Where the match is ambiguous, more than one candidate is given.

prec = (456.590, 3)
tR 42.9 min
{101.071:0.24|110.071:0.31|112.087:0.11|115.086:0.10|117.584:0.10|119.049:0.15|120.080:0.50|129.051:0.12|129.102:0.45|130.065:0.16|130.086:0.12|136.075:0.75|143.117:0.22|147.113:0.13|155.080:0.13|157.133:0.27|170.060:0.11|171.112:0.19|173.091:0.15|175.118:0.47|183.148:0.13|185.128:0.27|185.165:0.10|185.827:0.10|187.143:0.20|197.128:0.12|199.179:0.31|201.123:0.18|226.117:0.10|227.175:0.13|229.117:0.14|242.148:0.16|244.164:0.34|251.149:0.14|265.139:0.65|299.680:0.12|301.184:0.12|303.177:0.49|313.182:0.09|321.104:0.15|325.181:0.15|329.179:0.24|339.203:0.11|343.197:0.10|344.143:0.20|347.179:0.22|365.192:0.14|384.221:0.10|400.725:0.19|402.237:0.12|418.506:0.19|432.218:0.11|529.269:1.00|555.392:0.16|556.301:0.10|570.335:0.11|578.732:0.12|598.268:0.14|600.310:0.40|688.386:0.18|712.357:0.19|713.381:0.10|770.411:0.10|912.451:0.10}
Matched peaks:
- y1, 175.118
- y2, 303.177
- y3, 432.218
- y4, 529.269
- y4++, 265.139
- y5, 600.310
- y7, 770.411
- b2, 185.128
- b4-H2O, 339.203
- a2, 157.133
- int AVA, 242.148
- int ATAV, 343.197
- immonium Q, 101.071
- immonium R-NH3, 112.087
Candidate peptides:
* IATAVAAGLAPEQR [very strong]
Formula: C59H102N18O19
Theoretical neutral mass: 1366.7569 Da
Residues whose order the peaks leave open: I1-A2, T3-A7, G8-L9

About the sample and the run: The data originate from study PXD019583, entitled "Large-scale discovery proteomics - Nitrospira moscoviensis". The specimen is from Nitrospira moscoviensis. The protein sample was treated with trypsin for digestion. Acquisition instrument: Q Exactive.